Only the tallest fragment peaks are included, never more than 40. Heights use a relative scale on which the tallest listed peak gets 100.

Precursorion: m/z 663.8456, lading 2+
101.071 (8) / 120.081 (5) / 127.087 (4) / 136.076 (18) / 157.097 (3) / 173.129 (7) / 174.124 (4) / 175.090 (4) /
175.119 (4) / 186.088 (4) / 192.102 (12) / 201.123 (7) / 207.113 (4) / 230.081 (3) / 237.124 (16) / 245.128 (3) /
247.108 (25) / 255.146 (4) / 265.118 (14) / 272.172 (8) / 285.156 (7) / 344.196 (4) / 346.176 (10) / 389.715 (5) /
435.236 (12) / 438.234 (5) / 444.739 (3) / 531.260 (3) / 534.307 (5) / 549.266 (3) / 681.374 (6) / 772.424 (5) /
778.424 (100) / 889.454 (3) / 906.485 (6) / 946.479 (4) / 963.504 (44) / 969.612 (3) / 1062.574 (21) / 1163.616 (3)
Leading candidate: YTVGQPFVYPR, probability 99%
Molecular formula: C64H91N15O16; Precursor mass error: -0.1 ppm; Backbone bonds with an ion: 10 of 10; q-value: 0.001; Residues the ladder does not order: none
Assigned peaks: y1 at 175.119, y2 at 272.172, y3 at 435.236, y4 at 534.307, y5 at 681.374, y6 at 778.424, y6++ at 389.715, y7 at 906.485, y8 at 963.504, y9 at 1062.574, y10 at 1163.616, b2 at 265.118, b5 at 549.266, y2-NH3 at 255.146, y7-NH3 at 889.454, y8-NH3 at 946.479, b2-H2O at 247.108, b3-H2O at 346.176, b5-H2O at 531.260, a2 at 237.124, internal VG at 157.097, internal TV-CO at 173.129, internal GQ at 186.088, internal TV at 201.123, internal PF at 245.128, internal VGQ at 285.156, internal PFV at 344.196, immonium Q at 101.071, immonium F at 120.081, immonium Y at 136.076

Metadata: Sample details: organism: unclassified Chromatiaceae bacterium; strain: isolate SS13; material: cells. Peptides were produced with trypsin as the protease. Spectrometer: Q Exactive HF.